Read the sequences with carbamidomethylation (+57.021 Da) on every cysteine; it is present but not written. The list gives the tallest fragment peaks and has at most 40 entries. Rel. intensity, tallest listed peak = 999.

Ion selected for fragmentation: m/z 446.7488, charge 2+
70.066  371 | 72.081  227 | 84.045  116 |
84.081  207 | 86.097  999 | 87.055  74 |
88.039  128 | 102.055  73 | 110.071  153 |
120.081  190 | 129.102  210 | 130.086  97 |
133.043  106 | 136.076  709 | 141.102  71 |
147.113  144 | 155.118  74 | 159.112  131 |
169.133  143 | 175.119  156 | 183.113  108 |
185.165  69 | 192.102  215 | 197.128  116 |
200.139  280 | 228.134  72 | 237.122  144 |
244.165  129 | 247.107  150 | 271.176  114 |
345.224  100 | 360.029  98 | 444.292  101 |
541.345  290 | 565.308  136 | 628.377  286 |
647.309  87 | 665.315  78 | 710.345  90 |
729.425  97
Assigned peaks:
70.066 → immonium P
72.081 → immonium V
136.076 → immonium Y
175.119 → y(1)
237.122 → a(2)
247.107 → b(2)-H2O
271.176 → y(5)^2
345.224 → y(3)
444.292 → y(4)
541.345 → y(5)
628.377 → y(6)
729.425 → y(7)
Candidate peptides:
1) YTSPVVAR	0.99
PTMs: none; Chemical formula: C40H65N11O12; Backbone bonds with an ion: 6 of 7; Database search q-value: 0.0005; Measured neutral mass: 891.483 Da; Order taken from the database: V6-A7

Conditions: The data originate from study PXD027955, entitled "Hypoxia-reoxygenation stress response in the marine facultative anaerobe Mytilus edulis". The sample was prepared from Mytilus edulis. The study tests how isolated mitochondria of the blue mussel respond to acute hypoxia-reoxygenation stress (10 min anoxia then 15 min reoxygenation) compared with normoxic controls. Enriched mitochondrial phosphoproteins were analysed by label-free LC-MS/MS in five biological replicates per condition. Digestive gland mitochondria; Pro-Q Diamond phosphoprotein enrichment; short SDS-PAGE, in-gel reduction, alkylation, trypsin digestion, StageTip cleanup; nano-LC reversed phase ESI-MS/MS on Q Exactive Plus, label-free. Sample conditions: material: digestive gland mitochondria; extract: phosphoprotein enrichment; treatment: normoxic control. The digest was prepared with trypsin.